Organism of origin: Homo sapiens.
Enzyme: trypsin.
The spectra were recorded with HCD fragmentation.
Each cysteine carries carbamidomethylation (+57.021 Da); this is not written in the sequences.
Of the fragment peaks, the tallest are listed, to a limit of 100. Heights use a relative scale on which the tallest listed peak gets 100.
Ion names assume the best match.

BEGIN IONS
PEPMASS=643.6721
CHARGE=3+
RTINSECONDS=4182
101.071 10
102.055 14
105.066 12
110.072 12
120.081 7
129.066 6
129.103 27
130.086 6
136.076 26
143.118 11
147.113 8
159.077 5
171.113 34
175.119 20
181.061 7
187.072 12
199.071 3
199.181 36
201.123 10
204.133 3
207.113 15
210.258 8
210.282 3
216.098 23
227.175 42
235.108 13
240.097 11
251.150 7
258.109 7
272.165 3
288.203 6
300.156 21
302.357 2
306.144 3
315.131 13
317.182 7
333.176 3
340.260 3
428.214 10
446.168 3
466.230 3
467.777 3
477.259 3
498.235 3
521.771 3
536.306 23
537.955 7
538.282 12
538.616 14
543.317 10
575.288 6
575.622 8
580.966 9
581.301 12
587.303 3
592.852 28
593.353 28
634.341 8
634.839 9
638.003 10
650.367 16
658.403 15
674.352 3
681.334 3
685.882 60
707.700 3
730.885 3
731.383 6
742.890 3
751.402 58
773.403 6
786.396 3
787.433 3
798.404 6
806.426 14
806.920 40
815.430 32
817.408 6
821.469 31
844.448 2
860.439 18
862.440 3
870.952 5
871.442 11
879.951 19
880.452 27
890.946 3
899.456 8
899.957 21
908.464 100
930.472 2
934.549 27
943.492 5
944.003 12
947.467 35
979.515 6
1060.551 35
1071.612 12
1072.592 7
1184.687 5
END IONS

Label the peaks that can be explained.
175.12 → y1
288.20 → y2
658.40 → y5
821.47 → y6
934.55 → y7
467.78 → y7(2+)
1071.61 → y8
536.31 → y8(2+)
1184.69 → y9
592.85 → y9(2+)
650.37 → y10(2+)
685.88 → y11(2+)
751.40 → y12(2+)
815.43 → y13(2+)
879.95 → y14(2+)
908.46 → y15(2+)
171.11 → b2
300.16 → b3
428.21 → b4
498.24 → b9(2+)
742.89 → y12-NH3(2+)
806.43 → y13-H2O(2+)
806.92 → y13-NH3(2+)
870.95 → y14-H2O(2+)
871.44 → y14-NH3(2+)
899.46 → y15-H2O(2+)
899.96 → y15-NH3(2+)
143.12 → a2
638.00 → prec-NH3(3+)
159.08 → int(GE-CO)
187.07 → int(GE)
240.10 → int(EQ-H2O)
251.15 → int(LH)
258.11 → int(EQ)
315.13 → int(GEQ)
446.17 → int(GEQM)
101.07 → Imm-Q
102.06 → Imm-E
110.07 → Imm-H
136.08 → Imm-Y
593.35 → y9(2+)+i
880.45 → y14(2+)+i

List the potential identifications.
{"LGEQMADLHLYNQKLR": "99%"}